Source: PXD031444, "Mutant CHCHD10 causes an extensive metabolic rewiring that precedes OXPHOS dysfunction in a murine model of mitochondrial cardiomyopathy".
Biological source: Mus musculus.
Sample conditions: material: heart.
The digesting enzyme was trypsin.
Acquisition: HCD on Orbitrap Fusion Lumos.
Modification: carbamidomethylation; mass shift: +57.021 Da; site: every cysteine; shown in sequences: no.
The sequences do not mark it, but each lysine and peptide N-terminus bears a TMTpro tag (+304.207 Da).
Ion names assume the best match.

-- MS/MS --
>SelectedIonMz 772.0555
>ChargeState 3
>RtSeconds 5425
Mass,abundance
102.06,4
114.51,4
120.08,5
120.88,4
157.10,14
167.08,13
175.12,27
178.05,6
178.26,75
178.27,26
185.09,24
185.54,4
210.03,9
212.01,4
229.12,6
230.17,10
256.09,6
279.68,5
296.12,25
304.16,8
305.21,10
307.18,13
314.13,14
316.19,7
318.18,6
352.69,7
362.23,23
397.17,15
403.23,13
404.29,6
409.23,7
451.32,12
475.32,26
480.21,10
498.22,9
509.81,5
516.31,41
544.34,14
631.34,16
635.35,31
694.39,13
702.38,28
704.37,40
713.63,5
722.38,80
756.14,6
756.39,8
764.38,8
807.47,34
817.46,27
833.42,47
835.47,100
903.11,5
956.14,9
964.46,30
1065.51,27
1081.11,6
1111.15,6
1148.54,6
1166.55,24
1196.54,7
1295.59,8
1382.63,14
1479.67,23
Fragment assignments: y1 +R 175.12, y2 +E 304.16, y3 +V 403.23, y4 +I 516.31, y5 +D 631.34, y6 +A 702.38, y7 +M 833.42, y8 +M 964.46, y9 +T 1065.51, y10 +T 1166.55, y11 +E 1295.59, y12 +S 1382.63, y13 +P 1479.67, b1 +G 362.23, b2 +L 475.32, b3 +C 635.35, b4 +S 722.38, b5 +L 835.47, y10-H2O 1148.54, b4-H2O 704.37, b5-H2O 817.46, a4 694.39, a5 807.47, internal-PS-CO 157.10, internal-PS-H2O 167.08, internal-PS 185.09, internal-DI 229.12, internal-PSE-H2O 296.12, internal-PSE 314.13, immonium E 102.06, whole tag 305.21
ID: GLCSLPSETTMMADIVER
Confidence in the match: firm, 99%
Modified residues: only the fixed ones
Calculated monoisotopic mass: 2313.1339 Da
Precursor error: +4.6 ppm
Backbone bonds with an ion: 17 of 17
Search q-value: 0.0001
Order not shown by the fragments: none